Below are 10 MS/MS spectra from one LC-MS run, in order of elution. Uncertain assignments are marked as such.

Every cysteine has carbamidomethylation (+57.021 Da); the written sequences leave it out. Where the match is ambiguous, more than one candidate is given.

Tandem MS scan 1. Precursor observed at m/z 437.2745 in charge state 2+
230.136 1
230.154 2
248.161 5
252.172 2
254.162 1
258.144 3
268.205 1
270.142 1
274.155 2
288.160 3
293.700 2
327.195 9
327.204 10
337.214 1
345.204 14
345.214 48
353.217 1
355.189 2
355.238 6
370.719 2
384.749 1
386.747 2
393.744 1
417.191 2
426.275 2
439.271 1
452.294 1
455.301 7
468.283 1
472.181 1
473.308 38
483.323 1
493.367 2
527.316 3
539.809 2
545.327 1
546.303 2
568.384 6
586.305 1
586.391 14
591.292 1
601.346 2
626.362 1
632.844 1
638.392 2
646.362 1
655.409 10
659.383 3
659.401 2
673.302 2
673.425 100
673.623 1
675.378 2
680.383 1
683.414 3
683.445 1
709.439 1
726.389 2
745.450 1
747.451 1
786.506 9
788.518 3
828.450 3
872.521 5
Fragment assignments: 248.161 -> y2; 345.214 -> y3; 473.308 -> y4; 586.391 -> y5; 293.700 -> y5++; 673.425 -> y6; 337.214 -> y6++; 786.506 -> y7; 288.160 -> b3; 327.204 -> y3-H2O; 455.301 -> y4-H2O; 568.384 -> y5-H2O; 655.409 -> y6-H2O; 384.749 -> y7-H2O++; 270.142 -> b3-H2O
Plausible peptides:
1. SLSIKPTK (good)
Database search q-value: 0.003 | Residues the ladder does not order: T7-K8

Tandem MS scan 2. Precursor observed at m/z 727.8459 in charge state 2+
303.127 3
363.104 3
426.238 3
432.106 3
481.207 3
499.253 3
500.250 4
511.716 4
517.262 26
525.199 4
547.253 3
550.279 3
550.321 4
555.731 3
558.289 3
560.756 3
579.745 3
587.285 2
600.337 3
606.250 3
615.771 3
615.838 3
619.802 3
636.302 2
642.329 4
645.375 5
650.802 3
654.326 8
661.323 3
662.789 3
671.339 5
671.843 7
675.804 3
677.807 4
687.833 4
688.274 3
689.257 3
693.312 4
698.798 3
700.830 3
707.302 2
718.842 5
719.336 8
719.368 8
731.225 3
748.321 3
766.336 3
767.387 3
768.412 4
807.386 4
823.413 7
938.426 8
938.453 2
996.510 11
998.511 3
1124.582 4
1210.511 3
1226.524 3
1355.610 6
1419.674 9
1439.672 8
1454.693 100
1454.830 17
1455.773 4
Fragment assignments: 517.262 -> y5; 654.326 -> y6; 996.510 -> y9; 1124.582 -> y10; 938.426 -> b9; 499.253 -> y5-H2O; 636.302 -> y6-H2O; 661.323 -> y13-H2O++; 718.842 -> parent-H2O++; 719.336 -> parent-NH3++; 1454.693 -> parent
Plausible peptides:
1. DGGTQTQIHPGESK (fair)

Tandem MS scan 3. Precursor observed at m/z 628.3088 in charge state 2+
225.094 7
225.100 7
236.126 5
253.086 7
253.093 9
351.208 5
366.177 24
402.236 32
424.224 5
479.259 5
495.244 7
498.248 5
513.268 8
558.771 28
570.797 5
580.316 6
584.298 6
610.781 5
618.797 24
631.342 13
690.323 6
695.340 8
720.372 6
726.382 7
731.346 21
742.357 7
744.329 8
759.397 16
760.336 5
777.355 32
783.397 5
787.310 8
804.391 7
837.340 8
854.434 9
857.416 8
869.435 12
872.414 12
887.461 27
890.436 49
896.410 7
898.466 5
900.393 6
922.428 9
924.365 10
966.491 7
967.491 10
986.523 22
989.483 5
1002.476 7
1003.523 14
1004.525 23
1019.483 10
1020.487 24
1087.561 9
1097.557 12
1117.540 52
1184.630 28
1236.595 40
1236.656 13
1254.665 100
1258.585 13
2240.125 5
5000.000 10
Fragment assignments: 690.323 -> y6; 777.355 -> y7; 890.436 -> y8; 1019.483 -> y9; 366.177 -> b3; 479.259 -> b4; 896.410 -> b8; 760.336 -> y7-NH3; 872.414 -> y8-H2O
Plausible peptides:
1. VHELSSNEANR (good)
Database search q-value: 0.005 | Residues the ladder does not order: V1-H2, S6-E8, A9-R11

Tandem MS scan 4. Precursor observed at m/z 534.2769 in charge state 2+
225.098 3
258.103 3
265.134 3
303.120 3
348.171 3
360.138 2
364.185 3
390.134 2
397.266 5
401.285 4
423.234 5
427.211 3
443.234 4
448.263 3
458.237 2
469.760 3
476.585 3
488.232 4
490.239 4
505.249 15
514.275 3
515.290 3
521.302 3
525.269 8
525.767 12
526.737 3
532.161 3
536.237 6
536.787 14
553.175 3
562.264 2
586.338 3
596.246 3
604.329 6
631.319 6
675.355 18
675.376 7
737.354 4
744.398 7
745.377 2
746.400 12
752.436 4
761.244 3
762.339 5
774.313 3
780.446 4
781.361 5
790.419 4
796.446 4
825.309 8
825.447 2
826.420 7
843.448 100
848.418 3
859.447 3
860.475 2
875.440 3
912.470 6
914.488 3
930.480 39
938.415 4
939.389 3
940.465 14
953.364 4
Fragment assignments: 505.249 -> y4; 604.329 -> y5; 675.355 -> y6; 746.400 -> y7; 843.448 -> y8; 930.480 -> y9; 225.098 -> b2; 488.232 -> y4-NH3; 826.420 -> y8-NH3; 912.470 -> y9-H2O; 762.339 -> b8-H2O; 525.269 -> parent-H2O++; 525.767 -> parent-NH3++
Plausible peptides:
1. HSPAAVCGLR (firm)
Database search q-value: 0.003 | Residues the ladder does not order: C7-R10

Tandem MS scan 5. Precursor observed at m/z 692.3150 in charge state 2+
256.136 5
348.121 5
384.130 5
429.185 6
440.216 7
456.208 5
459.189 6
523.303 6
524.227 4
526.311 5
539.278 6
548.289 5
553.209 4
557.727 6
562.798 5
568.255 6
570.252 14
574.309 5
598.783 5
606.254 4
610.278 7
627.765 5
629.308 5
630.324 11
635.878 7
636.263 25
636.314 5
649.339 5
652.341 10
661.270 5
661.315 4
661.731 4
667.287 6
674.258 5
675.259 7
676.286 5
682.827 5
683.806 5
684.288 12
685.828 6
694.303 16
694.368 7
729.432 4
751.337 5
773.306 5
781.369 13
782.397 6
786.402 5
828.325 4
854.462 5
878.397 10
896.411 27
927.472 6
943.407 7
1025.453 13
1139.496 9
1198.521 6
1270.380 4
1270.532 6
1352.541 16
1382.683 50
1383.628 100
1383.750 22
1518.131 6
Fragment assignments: 523.303 -> y4; 652.341 -> y5; 896.411 -> y7; 1025.453 -> y8; 1139.496 -> y9; 570.252 -> y9++; 1270.532 -> y10; 878.397 -> y7-H2O; 683.806 -> parent-NH3++; 1383.628 -> parent
Plausible peptides:
1. LMNEDEEGYRK (firm)
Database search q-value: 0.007 | Residues the ladder does not order: D5-E6, G8-K11

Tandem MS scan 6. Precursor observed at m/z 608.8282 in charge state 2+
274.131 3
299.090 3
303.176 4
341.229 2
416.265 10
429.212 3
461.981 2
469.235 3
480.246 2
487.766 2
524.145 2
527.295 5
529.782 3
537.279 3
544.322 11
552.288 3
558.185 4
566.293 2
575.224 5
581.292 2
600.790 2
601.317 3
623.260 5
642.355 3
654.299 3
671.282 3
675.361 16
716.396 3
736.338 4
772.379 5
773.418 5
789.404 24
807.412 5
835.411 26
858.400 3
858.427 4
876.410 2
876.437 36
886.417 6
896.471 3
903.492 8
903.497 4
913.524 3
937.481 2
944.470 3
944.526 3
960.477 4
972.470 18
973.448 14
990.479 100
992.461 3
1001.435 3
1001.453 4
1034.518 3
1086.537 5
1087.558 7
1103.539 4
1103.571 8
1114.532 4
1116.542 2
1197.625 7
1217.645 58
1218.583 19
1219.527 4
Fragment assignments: 675.361 -> y5; 789.404 -> y7; 876.437 -> y8; 990.479 -> y9; 1103.571 -> y10; 552.288 -> y10++; 772.379 -> y7-NH3; 858.427 -> y8-H2O; 972.470 -> y9-H2O; 973.448 -> y9-NH3; 1086.537 -> y10-NH3; 896.471 -> b9-NH3
Plausible peptides:
1. IINSGGQRSER (good)
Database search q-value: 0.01 | Residues the ladder does not order: Q7-R11

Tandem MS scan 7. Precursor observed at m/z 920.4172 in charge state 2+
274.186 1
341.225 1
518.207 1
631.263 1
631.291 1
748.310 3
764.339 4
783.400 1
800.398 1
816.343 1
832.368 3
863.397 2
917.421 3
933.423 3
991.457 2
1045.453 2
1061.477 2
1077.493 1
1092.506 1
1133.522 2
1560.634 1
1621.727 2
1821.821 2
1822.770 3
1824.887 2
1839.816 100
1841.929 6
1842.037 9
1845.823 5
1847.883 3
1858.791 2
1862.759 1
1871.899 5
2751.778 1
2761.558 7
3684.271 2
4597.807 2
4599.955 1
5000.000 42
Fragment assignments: 274.186 -> y2; 764.339 -> y7; 863.397 -> y8; 991.457 -> y9; 1092.506 -> y10; 518.207 -> b4; 748.310 -> b6; 1839.816 -> parent
Plausible peptides:
1. KCNDMVTQVSACGDVR (good)
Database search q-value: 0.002 | Residues the ladder does not order: K1-D4, M5-V6, S10-D14, V15-R16

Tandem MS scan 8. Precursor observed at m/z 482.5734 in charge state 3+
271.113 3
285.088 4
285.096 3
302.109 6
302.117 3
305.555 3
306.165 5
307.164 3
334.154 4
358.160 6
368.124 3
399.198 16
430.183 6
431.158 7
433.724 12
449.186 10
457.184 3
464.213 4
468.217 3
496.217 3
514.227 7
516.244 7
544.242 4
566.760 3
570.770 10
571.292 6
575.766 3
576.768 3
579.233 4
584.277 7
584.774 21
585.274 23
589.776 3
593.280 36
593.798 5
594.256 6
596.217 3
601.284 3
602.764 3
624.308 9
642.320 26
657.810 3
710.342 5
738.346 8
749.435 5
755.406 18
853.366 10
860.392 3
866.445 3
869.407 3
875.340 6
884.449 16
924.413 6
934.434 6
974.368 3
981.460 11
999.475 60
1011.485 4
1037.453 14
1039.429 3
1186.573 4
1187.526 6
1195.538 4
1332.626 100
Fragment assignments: 399.198 -> y3; 514.227 -> y4; 642.320 -> y5; 755.406 -> y6; 884.449 -> y7; 999.475 -> y8; 593.280 -> y9++; 1332.626 -> y10; 496.217 -> y4-H2O; 624.308 -> y5-H2O; 866.445 -> y7-H2O; 433.724 -> y7-H2O++; 981.460 -> y8-H2O; 584.774 -> y9-NH3++; 657.810 -> y10-H2O++; 584.277 -> b9-NH3++; 334.154 -> int. FW; 358.160 -> int. DEL; 431.158 -> int. WDE; 449.186 -> int. FWD; 544.242 -> int. WDEL; 585.274 -> y9-NH3++ M+1
Plausible peptides:
1. IFWDELKDHDK (firm)
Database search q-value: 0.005 | Residues the ladder does not order: H9-K11

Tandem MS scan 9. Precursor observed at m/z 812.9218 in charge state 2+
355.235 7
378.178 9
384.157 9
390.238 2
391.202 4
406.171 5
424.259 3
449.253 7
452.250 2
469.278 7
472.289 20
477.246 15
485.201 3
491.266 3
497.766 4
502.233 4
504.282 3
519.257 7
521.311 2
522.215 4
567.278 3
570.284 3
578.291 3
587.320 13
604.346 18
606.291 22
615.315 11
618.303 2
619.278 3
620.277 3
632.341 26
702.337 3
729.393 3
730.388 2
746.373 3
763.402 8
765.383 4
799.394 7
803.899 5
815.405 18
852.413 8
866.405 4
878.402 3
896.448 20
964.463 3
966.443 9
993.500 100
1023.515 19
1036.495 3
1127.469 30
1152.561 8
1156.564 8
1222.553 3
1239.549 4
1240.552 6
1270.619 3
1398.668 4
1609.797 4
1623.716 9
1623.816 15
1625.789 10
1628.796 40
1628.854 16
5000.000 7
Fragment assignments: 472.289 -> y4; 587.320 -> y5; 702.337 -> y6; 799.394 -> y7; 896.448 -> y8; 993.500 -> y9; 1156.564 -> y10; 1270.619 -> y11; 1398.668 -> y12; 355.235 -> b3; 469.278 -> b4; 632.341 -> b5; 729.393 -> b6; 570.284 -> y5-NH3; 452.250 -> b4-NH3; 615.315 -> b5-NH3; 604.346 -> a5; 406.171 -> int. QNY; 519.257 -> int. LQNY
Plausible peptides:
1. LLQNYPPPDDPSIR (firm)
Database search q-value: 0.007 | Residues the ladder does not order: P11-R14

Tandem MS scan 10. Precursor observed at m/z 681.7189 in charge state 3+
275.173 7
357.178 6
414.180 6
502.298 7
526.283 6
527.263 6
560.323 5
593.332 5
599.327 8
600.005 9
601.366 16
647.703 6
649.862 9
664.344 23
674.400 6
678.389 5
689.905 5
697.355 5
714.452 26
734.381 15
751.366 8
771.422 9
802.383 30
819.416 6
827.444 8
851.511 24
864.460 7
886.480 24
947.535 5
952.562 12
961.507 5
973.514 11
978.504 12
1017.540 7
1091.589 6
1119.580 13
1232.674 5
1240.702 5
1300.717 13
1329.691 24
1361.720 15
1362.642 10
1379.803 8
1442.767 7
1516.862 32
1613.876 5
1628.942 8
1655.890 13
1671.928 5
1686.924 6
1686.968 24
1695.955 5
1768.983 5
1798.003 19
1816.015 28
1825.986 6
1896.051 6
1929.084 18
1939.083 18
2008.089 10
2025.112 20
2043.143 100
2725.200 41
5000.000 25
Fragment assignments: 275.173 -> y3; 502.298 -> y5; 601.366 -> y6; 714.452 -> y7; 851.511 -> y8; 952.562 -> y9; 1816.015 -> y17; 1655.890 -> b15; 1768.983 -> b16; 1798.003 -> y17-H2O; 961.507 -> b9-NH3
Plausible peptides:
1. NLDGLHSLKITHIVNLAGK (good)
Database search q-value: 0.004 | Residues the ladder does not order: N1-L2, D3-I10, A17-K19

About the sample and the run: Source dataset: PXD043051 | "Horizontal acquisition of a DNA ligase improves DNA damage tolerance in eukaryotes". The analysed material came from Adineta vaga. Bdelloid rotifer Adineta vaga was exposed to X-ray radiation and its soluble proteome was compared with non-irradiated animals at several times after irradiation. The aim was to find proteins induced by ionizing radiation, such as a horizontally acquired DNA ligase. Sample details: material: whole animal soluble protein extract. Peptides were produced with trypsin as the protease. Acquisition was done on timsTOF Pro.